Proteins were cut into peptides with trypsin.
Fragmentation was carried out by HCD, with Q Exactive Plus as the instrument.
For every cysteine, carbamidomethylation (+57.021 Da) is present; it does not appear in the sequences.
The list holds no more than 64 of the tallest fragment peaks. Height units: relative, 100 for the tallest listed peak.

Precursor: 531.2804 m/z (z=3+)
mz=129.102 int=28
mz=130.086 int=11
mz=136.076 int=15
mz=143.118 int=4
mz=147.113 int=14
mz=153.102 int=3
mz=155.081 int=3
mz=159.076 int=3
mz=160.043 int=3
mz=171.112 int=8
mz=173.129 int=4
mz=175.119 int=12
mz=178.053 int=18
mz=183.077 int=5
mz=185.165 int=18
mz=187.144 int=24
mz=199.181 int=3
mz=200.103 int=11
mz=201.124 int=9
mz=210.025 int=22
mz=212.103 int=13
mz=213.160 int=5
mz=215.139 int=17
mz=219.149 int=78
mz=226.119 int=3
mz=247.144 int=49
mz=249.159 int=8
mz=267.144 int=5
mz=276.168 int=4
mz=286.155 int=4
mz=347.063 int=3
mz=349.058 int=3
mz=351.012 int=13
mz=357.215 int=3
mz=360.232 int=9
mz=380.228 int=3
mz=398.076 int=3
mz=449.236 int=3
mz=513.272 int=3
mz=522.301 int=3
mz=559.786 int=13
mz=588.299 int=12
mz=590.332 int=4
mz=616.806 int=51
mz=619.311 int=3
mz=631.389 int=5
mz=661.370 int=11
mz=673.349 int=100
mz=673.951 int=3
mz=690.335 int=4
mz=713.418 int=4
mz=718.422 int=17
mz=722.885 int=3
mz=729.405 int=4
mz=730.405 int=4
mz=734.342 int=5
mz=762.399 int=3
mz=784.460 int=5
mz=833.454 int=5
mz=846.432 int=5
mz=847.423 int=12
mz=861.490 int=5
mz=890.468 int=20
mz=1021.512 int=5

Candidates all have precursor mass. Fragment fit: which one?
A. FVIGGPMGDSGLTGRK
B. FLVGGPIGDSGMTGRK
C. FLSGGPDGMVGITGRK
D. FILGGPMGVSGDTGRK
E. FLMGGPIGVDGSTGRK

(A)

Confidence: very strong
Labelled peaks: y14++ = 673.35, a2 = 219.15, y13++ = 616.81, b2 = 247.14, y1-H2O = 129.10, LT-CO internal = 187.14, y9 = 890.47, VI-CO internal = 185.17, LT internal = 215.14, y7 = 718.42, y1 = 147.11, GGP internal = 212.10, y11++ = 559.79, y12++ = 588.30, y1-NH3 = 130.09, b3 = 360.23, IG internal = 171.11, y6 = 631.39, y8 = 833.45, y10 = 1021.51, VI internal = 213.16, IG-CO internal = 143.12, GP internal = 155.08, TG internal = 159.08, y14+++ = 449.24, y15++ = 722.89